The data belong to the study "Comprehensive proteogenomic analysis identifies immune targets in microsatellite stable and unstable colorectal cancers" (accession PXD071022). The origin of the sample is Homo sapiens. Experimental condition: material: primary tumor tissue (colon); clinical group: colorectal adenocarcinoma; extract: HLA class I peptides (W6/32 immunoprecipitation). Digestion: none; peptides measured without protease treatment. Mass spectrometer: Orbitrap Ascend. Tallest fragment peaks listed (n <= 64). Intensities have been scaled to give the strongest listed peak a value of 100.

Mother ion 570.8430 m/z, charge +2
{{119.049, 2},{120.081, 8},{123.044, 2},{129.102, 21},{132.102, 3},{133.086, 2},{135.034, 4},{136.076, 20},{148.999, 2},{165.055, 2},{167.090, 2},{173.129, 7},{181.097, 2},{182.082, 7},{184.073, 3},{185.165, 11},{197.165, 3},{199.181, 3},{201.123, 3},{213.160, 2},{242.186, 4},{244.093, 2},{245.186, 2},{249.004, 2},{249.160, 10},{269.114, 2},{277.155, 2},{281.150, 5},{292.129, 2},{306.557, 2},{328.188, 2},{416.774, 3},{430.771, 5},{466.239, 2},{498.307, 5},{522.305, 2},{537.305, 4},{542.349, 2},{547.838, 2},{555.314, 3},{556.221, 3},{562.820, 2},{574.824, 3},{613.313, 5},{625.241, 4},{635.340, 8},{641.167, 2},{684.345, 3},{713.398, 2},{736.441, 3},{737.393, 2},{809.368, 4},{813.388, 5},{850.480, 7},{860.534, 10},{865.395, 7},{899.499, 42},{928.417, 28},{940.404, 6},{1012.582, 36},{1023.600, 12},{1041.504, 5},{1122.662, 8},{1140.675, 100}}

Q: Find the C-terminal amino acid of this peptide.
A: Residue: valine (V).

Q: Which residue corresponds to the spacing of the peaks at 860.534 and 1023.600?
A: Spacing 163.066 -> tyrosine (Y), residue mass 163.063.

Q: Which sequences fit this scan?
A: KLYSRLVYV
ID confidence: 0.99
Could also be: none

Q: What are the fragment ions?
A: y2 at 281.150, y6 at 736.441, y7 at 899.499, y8 at 1012.582, b2 at 242.186, b7 at 860.534, b7++ at 430.771, b8 at 1023.600, parent at 1140.675, imm Y at 136.076
Further peaks fit a co-eluting peptide: VLDEAFQRY, 2+, precursor 570.79. Ions: y1 at 182.082, b2 at 213.160, b3 at 328.188, y3 at 466.239, y4 at 613.313, y5 at 684.345, y6 at 813.388, y7 at 928.417, y8 at 1041.504